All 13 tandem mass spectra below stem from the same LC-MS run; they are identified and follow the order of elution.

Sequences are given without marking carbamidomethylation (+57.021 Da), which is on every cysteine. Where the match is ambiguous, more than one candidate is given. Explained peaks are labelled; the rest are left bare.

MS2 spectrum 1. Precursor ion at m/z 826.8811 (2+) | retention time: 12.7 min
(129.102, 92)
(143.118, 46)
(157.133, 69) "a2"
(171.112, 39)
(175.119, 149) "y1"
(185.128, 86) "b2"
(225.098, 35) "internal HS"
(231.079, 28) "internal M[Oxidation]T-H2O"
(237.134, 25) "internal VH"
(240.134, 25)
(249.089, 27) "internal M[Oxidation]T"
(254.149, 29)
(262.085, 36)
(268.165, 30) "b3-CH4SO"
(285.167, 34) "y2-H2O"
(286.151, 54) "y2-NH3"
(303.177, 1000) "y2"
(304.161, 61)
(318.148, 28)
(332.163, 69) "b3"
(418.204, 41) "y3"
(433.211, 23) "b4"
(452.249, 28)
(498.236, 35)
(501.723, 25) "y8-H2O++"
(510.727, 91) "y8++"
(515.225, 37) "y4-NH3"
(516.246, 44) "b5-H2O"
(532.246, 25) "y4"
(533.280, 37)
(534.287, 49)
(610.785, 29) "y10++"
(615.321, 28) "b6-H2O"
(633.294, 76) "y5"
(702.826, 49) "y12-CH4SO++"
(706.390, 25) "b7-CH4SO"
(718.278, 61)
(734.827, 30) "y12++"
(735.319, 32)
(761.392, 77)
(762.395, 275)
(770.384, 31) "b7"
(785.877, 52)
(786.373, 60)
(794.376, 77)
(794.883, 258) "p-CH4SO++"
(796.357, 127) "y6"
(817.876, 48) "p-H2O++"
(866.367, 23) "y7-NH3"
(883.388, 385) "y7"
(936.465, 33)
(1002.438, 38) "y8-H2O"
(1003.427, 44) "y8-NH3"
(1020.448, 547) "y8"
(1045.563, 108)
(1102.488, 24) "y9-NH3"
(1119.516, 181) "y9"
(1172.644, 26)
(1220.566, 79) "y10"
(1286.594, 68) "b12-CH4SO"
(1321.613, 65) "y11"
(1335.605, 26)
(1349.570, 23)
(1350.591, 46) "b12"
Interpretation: ALM[Oxidation]TTVHSYTNDQR
Match probability: 90%
Chemical formula: C68H109N21O25S; Share of listed intensity explained: 75%; Observed mass: 1651.748 Da; Order not fixed by the main ion series: A1-L2

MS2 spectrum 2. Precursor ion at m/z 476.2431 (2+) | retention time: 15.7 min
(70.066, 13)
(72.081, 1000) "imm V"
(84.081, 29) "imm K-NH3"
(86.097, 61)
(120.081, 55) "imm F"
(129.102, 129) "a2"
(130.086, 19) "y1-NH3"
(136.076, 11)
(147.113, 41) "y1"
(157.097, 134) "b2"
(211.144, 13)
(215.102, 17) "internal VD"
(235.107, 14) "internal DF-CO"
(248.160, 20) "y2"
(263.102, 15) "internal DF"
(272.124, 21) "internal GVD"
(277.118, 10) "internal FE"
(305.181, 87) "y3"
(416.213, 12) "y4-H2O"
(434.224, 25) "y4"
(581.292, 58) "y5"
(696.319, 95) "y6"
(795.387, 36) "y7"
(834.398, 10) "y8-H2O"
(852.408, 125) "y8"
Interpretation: VGVDFEGTK
Match probability: 99%
Chemical formula: C42H66N10O15; Share of listed intensity explained: 95%; Observed mass: 950.472 Da; Order not fixed by the main ion series: none

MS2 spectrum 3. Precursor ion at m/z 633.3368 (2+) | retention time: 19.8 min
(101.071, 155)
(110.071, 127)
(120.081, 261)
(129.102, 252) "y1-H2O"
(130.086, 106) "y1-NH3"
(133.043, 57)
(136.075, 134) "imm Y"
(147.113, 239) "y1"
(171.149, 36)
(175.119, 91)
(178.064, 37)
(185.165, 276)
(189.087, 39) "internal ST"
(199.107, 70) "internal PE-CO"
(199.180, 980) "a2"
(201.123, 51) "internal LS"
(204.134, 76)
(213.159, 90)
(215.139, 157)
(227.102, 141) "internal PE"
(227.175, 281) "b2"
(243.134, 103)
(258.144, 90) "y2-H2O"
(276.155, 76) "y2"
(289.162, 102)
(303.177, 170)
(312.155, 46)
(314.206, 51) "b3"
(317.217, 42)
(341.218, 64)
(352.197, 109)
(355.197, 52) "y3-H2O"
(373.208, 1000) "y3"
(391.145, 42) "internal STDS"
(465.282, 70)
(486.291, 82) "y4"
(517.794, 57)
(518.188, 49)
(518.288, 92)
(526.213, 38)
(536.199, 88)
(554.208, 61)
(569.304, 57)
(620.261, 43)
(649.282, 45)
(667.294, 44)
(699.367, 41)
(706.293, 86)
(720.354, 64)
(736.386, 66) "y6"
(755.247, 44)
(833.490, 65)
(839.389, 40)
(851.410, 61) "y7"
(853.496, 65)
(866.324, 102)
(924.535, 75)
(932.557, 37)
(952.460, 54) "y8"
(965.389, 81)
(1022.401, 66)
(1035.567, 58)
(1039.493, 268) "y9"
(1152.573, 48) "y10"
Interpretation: ILSTDSYIPEK
Match probability: 99%
Chemical formula: C57H92N12O20; Share of listed intensity explained: 55%; Observed mass: 1264.659 Da; Order not fixed by the main ion series: S6-Y7

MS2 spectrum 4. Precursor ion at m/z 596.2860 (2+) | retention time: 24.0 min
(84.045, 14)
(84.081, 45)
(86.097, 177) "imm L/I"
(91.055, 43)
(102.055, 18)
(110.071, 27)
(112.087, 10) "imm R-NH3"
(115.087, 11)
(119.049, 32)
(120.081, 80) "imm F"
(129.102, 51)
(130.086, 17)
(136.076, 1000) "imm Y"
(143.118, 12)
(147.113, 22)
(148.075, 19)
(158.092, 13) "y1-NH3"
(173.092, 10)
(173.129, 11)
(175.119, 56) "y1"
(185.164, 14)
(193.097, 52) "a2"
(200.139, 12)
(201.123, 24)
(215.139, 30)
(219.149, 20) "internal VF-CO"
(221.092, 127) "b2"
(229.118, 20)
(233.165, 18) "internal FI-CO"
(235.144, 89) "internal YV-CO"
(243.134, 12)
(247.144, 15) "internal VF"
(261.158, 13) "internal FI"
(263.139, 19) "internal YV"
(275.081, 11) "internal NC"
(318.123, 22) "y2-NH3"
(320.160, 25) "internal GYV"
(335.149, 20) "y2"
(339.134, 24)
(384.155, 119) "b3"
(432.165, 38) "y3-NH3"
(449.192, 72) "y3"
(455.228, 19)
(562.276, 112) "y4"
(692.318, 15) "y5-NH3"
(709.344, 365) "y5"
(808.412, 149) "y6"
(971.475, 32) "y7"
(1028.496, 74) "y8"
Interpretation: YGYVFINCR
Match probability: 99%
Chemical formula: C55H78N14O14S; Share of listed intensity explained: 85%; Observed mass: 1190.557 Da; Order not fixed by the main ion series: none

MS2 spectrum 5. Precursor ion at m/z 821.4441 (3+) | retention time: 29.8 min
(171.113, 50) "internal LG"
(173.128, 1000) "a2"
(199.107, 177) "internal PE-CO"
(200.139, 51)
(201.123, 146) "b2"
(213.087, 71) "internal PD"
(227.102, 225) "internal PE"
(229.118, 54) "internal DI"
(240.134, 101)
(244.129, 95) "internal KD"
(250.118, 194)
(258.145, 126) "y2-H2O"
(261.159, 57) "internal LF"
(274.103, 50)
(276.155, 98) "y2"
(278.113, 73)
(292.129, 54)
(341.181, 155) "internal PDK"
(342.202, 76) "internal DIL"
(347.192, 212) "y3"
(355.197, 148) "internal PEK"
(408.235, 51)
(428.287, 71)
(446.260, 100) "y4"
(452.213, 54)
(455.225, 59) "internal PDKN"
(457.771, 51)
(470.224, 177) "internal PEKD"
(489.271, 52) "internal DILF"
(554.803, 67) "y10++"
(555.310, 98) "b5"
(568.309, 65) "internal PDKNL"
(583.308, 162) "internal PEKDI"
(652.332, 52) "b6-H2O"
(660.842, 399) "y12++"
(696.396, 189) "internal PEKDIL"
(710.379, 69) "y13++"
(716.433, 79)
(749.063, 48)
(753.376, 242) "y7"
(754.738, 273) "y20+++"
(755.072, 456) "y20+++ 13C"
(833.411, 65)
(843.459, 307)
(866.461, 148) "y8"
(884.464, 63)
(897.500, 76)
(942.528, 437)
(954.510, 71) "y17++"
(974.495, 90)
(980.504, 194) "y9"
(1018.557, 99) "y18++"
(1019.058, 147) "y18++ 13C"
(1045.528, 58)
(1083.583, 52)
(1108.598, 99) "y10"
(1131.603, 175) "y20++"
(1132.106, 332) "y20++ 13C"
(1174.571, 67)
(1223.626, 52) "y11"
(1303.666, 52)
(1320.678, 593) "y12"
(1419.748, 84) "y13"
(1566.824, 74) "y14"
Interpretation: SIPEKDILFVPDKNLGSYVAEK
Match probability: 99%
Chemical formula: C113H180N26O35; Share of listed intensity explained: 77%; Observed mass: 2461.310 Da; Order not fixed by the main ion series: S1-I2, P3-E4, D6-L8, G16-Y18, E21-K22

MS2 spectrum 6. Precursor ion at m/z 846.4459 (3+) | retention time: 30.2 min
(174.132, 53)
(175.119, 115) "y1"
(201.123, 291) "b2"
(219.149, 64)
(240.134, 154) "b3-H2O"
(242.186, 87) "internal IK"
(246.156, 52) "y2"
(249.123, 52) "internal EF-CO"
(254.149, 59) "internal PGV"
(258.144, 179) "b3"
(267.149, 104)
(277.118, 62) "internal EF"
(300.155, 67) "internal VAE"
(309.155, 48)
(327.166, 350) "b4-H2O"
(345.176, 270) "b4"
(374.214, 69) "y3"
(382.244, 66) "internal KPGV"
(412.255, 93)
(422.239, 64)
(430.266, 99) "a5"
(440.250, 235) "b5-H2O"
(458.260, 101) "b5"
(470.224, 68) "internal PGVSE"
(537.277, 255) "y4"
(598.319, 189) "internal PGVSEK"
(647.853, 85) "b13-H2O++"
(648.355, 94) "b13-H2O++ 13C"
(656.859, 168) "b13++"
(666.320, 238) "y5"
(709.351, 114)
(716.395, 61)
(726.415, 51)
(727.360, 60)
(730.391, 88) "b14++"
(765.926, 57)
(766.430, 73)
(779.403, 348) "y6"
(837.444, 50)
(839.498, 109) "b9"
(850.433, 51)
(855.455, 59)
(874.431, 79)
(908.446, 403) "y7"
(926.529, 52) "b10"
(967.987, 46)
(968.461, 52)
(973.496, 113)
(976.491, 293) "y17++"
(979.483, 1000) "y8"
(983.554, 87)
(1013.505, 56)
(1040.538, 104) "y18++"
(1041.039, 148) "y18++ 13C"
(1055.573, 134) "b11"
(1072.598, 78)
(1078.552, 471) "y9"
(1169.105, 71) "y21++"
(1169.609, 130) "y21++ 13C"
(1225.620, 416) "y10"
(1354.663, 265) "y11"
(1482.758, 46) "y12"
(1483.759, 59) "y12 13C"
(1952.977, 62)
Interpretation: SLGSIKPGVSEKEFVAELEYQAR
Match probability: 99%
Chemical formula: C113H181N29O37; Share of listed intensity explained: 83%; Observed mass: 2536.316 Da; Order not fixed by the main ion series: S1-L2, P7-V9

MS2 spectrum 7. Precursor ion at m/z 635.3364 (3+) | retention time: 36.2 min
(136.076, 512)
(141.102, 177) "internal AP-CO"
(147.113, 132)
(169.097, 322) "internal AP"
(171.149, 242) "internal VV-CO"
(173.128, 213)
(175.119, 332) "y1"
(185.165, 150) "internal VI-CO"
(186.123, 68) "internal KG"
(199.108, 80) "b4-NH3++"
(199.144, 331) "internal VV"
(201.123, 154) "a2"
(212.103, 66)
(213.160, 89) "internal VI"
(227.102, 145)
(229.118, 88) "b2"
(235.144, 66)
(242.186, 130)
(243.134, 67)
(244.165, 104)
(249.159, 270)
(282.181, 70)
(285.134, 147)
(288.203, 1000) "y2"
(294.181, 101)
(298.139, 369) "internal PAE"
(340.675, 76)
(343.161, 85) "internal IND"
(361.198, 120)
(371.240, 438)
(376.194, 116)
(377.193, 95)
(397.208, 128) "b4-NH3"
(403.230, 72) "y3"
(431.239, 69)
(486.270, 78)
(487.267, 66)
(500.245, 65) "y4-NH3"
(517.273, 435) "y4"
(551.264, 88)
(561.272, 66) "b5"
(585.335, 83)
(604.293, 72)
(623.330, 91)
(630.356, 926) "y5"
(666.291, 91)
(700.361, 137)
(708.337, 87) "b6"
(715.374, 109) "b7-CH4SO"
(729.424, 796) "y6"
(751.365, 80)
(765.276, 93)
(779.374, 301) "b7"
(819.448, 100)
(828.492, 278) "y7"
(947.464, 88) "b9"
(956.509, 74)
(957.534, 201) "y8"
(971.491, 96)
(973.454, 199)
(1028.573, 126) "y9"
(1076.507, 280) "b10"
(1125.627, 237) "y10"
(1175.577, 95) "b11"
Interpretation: IDKGM[Oxidation]FAPAEVVINDLR
Match probability: 99%
Chemical formula: C84H138N22O26S; Share of listed intensity explained: 64%; Observed mass: 1902.987 Da; Order not fixed by the main ion series: I1-D2, K3-M5

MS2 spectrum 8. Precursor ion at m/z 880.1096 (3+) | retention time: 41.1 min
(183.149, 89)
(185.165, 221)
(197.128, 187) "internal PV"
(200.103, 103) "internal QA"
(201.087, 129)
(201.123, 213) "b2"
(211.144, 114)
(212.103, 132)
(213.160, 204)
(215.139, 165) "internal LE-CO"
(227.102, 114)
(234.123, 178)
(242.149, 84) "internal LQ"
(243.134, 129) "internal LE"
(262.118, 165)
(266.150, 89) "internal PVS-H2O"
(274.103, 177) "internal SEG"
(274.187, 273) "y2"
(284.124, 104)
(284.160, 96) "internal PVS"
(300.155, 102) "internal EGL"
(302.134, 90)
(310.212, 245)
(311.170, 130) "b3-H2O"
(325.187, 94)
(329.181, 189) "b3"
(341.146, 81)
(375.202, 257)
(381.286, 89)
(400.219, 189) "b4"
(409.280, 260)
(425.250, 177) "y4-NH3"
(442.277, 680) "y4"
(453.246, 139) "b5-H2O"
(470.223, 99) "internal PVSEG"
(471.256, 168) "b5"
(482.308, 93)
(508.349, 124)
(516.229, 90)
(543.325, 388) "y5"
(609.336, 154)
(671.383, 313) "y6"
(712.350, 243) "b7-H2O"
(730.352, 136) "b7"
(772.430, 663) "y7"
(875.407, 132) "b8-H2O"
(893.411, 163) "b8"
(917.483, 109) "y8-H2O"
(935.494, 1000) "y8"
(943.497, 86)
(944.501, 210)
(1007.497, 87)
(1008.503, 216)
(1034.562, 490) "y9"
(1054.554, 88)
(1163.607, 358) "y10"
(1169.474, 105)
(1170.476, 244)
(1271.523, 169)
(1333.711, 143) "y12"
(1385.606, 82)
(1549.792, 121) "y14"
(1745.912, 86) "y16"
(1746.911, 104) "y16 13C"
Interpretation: SLQAACVYPVSEGLEVYTQTPAVR
Match probability: 99%
Chemical formula: C116H184N30O38S; Share of listed intensity explained: 65%; Observed mass: 2637.307 Da; Order not fixed by the main ion series: S1-L2, C6-V7, P9-V10, S11-E12, G13-L14, P21-A22, V23-R24

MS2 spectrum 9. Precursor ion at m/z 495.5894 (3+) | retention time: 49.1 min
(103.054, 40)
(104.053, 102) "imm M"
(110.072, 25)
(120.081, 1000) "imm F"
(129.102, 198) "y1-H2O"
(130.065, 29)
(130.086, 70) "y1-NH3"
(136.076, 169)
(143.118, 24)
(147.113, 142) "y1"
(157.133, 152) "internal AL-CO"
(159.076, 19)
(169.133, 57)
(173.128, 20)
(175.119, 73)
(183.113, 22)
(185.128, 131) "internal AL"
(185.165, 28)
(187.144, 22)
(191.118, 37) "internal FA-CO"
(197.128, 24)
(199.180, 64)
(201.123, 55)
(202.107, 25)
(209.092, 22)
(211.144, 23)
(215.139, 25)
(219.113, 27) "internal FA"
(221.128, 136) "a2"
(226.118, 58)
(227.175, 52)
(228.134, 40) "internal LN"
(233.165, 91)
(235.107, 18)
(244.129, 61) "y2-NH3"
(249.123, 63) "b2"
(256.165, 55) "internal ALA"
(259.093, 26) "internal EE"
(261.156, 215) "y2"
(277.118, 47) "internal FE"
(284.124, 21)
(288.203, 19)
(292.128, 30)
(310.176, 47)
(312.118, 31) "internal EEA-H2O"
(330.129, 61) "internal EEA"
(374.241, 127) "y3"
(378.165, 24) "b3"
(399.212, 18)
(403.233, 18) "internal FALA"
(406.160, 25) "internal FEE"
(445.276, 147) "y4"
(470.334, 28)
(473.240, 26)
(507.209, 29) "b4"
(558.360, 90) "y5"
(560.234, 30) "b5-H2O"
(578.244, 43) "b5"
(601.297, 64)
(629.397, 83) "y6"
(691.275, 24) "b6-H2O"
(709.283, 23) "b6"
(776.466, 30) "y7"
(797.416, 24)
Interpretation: TFEEAMFALALNK
Match probability: 99%
Chemical formula: C68H105N15O20S; Share of listed intensity explained: 72%; Observed mass: 1483.746 Da; Order not fixed by the main ion series: T1-F2

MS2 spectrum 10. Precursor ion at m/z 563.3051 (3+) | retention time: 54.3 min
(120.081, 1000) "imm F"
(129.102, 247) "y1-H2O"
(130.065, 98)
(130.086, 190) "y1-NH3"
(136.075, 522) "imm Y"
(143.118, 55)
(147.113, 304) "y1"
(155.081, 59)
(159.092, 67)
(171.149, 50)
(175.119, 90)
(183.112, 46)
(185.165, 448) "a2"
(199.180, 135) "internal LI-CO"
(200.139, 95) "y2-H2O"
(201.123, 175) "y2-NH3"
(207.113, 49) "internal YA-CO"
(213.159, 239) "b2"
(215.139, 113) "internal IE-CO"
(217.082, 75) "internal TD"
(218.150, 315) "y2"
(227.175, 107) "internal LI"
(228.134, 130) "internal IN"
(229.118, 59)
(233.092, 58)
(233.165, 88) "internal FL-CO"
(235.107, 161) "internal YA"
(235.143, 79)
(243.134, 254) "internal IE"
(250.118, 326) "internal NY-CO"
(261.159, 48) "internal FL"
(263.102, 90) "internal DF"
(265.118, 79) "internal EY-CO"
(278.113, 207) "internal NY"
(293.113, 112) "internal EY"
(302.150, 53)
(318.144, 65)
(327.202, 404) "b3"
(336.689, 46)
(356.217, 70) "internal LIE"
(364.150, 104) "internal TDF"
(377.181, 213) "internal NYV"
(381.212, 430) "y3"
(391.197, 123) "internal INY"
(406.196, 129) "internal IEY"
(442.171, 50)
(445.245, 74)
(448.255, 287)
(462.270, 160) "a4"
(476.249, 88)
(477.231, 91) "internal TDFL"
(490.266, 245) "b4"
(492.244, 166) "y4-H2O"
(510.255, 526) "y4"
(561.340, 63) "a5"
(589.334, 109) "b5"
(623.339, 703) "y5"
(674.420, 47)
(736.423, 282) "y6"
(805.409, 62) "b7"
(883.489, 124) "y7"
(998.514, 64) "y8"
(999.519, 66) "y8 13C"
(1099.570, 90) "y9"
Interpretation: VINYVTDFLIEYAK
Match probability: 99%
Chemical formula: C81H122N16O23; Share of listed intensity explained: 88%; Observed mass: 1686.893 Da; Order not fixed by the main ion series: V1-I2

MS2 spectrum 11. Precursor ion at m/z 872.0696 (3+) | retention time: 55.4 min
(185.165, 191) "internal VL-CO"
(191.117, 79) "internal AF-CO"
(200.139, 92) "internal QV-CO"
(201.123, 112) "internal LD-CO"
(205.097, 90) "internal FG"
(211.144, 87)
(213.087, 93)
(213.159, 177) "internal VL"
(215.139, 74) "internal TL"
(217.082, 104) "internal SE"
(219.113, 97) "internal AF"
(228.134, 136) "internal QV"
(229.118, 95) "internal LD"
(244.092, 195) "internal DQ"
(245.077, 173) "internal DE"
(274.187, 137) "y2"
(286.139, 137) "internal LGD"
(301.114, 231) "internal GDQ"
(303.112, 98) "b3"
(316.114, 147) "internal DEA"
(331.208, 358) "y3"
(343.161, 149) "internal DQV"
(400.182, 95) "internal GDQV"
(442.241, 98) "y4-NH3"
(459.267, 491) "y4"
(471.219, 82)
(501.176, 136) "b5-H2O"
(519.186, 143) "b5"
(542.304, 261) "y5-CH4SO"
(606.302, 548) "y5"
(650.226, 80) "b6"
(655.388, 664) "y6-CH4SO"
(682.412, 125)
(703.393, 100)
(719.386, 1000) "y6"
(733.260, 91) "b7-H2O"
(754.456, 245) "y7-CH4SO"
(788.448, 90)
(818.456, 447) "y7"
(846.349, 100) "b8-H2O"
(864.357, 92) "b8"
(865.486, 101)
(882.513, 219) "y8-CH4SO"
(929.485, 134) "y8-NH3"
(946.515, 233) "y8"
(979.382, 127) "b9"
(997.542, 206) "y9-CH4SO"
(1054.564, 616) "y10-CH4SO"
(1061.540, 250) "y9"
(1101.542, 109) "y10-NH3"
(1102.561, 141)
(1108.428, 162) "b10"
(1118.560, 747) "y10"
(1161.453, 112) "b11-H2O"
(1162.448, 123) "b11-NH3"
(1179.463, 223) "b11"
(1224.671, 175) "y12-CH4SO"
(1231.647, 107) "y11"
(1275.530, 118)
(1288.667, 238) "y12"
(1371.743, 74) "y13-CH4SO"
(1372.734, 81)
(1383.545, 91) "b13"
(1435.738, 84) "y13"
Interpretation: MGNSEMTLDEAFGLGDQVLM[Oxidation]QGVR
Match probability: 99%
Chemical formula: C108H176N30O39S3; Share of listed intensity explained: 92%; Observed mass: 2613.187 Da; Order not fixed by the main ion series: M1-N3, S4-E5, T7-L8, V23-R24

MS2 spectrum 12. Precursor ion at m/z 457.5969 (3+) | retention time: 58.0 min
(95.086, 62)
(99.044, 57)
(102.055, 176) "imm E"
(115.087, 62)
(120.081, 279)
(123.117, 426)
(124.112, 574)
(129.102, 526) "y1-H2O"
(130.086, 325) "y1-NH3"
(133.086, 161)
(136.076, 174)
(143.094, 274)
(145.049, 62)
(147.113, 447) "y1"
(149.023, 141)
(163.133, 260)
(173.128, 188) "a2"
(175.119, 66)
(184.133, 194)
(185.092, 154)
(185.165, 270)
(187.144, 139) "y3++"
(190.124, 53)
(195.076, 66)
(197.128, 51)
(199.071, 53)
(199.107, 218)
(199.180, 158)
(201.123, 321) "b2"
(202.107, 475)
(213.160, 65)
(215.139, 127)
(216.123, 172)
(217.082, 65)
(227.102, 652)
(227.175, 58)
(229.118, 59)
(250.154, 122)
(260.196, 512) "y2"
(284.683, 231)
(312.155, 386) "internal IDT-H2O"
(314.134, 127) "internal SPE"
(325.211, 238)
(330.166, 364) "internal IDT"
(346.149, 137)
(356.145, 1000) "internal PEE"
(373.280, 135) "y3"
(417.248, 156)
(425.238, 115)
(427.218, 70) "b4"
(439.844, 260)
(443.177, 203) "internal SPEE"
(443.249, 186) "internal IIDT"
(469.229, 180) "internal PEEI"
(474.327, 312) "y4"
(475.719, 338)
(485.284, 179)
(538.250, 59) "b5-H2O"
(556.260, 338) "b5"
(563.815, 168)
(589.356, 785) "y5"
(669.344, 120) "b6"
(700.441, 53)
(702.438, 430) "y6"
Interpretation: ISPEEIIDTIIK
Match probability: 99%
Chemical formula: C62H107N13O21; Share of listed intensity explained: 49%; Observed mass: 1369.769 Da; Order not fixed by the main ion series: I1-S2, P3-E4

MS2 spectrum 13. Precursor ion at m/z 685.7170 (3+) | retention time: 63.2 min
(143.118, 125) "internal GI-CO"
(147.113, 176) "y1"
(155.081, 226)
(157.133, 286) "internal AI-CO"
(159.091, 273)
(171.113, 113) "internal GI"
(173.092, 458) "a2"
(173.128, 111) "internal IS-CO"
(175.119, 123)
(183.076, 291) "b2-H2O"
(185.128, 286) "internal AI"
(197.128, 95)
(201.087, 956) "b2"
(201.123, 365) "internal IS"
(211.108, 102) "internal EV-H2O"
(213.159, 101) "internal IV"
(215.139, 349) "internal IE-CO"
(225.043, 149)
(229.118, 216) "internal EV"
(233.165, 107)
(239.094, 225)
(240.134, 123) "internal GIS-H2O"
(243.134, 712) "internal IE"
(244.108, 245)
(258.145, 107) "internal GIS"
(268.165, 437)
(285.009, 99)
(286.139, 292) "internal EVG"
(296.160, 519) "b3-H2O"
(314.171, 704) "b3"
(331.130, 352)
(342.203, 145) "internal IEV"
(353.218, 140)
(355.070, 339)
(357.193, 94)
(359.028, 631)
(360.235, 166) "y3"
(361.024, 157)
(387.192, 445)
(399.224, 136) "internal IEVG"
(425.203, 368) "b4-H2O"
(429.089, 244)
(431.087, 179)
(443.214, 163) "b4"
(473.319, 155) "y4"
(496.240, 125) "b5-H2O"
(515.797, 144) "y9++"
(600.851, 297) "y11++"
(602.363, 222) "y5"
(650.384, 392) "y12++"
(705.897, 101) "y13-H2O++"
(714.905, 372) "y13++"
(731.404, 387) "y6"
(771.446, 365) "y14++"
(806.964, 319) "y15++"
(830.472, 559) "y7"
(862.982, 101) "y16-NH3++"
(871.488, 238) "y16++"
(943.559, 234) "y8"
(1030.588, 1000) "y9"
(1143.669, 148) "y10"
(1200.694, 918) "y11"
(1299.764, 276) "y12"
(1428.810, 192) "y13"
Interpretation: EAIEAIEVGISIVEELGRK
Match probability: 99%
Chemical formula: C90H155N23O31; Share of listed intensity explained: 75%; Observed mass: 2054.129 Da; Order not fixed by the main ion series: E1-A2, G17-R18

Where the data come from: Sample details: organism: SEM1b microbial consortium (Ruminiclostridium thermocellum, Coprothermobacter proteolyticus, Methanothermobacter thermautotrophicus and others); material: cells from culture; medium: spruce cellulose medium; time: 13 h. Proteolysis was carried out with trypsin. Mass spectrometer: Q Exactive. Fragmentation method: HCD.